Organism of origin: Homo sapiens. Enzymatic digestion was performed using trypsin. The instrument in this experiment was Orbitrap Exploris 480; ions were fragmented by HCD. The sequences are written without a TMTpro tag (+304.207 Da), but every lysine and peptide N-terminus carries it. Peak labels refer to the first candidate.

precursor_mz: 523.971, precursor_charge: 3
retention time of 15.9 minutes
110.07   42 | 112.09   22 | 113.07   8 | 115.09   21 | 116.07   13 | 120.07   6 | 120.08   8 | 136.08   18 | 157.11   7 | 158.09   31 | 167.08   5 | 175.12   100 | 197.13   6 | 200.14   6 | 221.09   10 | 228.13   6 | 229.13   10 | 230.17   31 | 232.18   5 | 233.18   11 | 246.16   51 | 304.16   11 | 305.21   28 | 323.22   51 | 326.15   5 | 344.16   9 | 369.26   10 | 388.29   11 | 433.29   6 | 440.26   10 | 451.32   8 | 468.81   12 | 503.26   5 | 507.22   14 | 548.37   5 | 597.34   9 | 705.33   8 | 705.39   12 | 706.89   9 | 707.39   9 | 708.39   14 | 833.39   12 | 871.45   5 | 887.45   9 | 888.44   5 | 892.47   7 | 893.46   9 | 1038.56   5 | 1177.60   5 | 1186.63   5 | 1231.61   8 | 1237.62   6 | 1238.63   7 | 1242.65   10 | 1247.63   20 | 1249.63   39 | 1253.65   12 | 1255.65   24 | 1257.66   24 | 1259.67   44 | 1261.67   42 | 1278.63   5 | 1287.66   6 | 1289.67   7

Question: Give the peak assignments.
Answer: 175.12 = y(1), 246.16 = y(2), 503.26 = y(4), 705.33 = y(6), 833.39 = y(7), 369.26 = b(1)^2, 433.29 = b(2)^2, 468.81 = b(3)^2, 157.11 = y(1)-18, 158.09 = y(1)-17, 229.13 = y(2)-17, 112.09 = Imm-R-17, 305.21 = cleaved tag

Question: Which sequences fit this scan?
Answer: {"KQAMQEAR": "99%"}

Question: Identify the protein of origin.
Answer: Single-pass membrane and coiled-coil domain-containing protein 4 (SMCO4, Q9NRQ5), residues 20 to 27.

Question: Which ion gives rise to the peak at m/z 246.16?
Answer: You are looking at y(2) at m/z 246.16, which corresponds to the last 2 residues (AR), charge 1+.